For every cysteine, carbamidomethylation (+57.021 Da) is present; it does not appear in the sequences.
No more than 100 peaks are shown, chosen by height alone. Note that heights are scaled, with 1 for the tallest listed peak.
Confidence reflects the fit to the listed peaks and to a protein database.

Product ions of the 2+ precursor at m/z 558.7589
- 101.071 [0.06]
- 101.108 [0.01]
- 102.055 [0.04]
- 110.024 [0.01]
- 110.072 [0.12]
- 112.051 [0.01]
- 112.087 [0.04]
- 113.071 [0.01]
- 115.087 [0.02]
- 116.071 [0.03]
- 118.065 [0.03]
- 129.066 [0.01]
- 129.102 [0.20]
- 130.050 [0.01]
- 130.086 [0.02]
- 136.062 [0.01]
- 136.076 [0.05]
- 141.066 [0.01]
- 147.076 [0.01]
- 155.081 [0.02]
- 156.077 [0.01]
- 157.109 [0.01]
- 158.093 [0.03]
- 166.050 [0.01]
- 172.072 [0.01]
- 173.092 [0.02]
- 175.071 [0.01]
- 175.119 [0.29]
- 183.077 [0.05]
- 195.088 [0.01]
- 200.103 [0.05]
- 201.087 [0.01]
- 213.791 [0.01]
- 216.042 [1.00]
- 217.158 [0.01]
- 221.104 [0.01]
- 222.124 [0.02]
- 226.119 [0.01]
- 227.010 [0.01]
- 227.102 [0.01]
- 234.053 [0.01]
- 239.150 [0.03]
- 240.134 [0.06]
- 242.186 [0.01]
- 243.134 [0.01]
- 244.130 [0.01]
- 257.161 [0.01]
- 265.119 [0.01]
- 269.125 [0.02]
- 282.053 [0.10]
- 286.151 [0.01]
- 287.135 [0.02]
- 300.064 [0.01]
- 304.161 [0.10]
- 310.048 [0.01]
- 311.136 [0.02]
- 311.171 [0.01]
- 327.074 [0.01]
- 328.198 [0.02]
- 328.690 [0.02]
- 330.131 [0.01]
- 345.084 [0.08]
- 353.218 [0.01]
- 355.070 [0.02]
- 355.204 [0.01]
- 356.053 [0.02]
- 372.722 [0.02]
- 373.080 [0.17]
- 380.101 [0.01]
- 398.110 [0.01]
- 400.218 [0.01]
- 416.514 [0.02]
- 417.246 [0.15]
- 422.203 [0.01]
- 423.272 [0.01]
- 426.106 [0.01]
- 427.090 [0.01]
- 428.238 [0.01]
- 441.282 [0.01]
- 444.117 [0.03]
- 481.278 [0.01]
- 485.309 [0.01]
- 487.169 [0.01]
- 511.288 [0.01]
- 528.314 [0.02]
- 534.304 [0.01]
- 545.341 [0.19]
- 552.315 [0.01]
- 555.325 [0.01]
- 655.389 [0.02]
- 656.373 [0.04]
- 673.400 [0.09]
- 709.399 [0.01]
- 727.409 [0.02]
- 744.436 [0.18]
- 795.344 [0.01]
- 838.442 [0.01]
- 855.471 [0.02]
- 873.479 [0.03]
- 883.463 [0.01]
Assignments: [(175.12, "y1 +R"), (304.16, "y2 +E"), (417.25, "y3 +L"), (545.34, "y4 +K"), (673.40, "y5 +Q"), (744.44, "y6 +A"), (372.72, "y6^2"), (873.48, "y7 +E"), (373.08, "b2 +Y[+79.9663]E"), (444.12, "b3 +A"), (157.11, "y1-H2O"), (158.09, "y1-NH3"), (286.15, "y2-H2O"), (287.14, "y2-NH3"), (400.22, "y3-NH3"), (528.31, "y4-NH3"), (655.39, "y5-H2O"), (656.37, "y5-NH3"), (328.20, "y5-H2O^2"), (328.69, "y5-NH3^2"), (727.41, "y6-NH3"), (855.47, "y7-H2O"), (428.24, "y7-H2O^2"), (355.07, "b2-H2O"), (426.11, "b3-H2O"), (795.34, "b6-H2O"), (216.04, "a1"), (345.08, "a2"), (173.09, "int EA-CO"), (183.08, "int EA-H2O"), (200.10, "int AQ"), (201.09, "int EA"), (242.19, "int KL"), (243.13, "int LE"), (257.16, "int QK"), (441.28, "int AQKL"), (101.07, "immonium Q"), (101.11, "immonium K"), (102.06, "immonium E"), (112.09, "immonium R-NH3"), (136.08, "immonium Y")]
Assignment: Y[+79.9663]EAQKLER
Posterior probability: 0.99
Modifications: phosphorylation on Y1 | Chemical formula: C45H74N13O18P | Bond coverage: 7 of 7 | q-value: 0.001 | Source protein: Cytosolic acyl coenzyme A thioester hydrolase (Acot7, Q91V12) | Residues: 195-202 | Protein's organism: Mus musculus | Measured neutral mass: 1115.503 Da

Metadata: Source species: Mus musculus. Experimental condition: method: TMT labelled, phosphopeptide enrichment, LC-MS/MS; extract: phosphotyrosine enrichment. Protease for the digest: trypsin. Fragment ions were generated by HCD.